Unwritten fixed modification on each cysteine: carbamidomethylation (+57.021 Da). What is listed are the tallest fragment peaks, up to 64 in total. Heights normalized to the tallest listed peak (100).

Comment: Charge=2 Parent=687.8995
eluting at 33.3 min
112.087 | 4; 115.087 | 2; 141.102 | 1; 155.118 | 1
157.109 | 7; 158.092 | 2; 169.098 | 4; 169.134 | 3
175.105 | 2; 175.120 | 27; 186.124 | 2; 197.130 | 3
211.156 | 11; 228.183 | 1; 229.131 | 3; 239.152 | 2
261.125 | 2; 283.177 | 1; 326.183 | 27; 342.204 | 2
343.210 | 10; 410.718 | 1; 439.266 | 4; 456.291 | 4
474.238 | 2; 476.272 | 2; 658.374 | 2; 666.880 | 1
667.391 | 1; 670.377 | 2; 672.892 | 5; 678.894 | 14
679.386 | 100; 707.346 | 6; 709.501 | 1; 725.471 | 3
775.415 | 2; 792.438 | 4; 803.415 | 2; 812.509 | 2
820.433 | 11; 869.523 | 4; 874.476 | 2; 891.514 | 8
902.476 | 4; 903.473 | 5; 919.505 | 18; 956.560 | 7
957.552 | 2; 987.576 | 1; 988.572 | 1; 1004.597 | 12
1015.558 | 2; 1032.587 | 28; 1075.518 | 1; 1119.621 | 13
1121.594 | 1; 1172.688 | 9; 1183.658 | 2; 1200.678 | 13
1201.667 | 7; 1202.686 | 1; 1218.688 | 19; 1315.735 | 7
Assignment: RVYSGSGLVLPAR
Match probability: 0.99
Alternative assignments: -
Molecular formula: C61H103N19O17; Monoisotopic mass: 1373.7779 Da; Protein: Kelch-like protein 34 (KLHL34, Q8N239); Residues the ladder does not order: P11-A12
Labelled peaks: 679.386 [p-NH3^2+], 1032.587 [b10], 175.120 [y1], 326.183 [y3-NH3], 1218.688 [y12], 919.505 [b9], 678.894 [p-H2O^2+], 1200.678 [b12], 1119.621 [y11], 1004.597 [a10], 820.433 [b8], 343.210 [y3], 1172.688 [a12], 891.514 [a9], 157.109 [y1-H2O], 956.560 [y10], 1201.667 [y12-NH3], 707.346 [b7], 439.266 [y4-NH3], 169.098 [internal PA], 869.523 [y9], 456.291 [y4], 902.476 [b9-NH3], 792.438 [a8], 112.087 [immonium R-NH3], 229.131 [y2-NH3], 725.471 [y7], 239.152 [b2-NH3], 158.092 [y1-NH3], 803.415 [b8-NH3], 1015.558 [b10-NH3], 812.509 [y8], 1183.658 [b12-NH3], 228.183 [a2], 410.718 [b8^2+], 141.102 [internal PA-CO]

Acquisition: This sample is of Homo sapiens origin. Peptides were produced with trypsin as the protease. Fragmentation was carried out by HCD.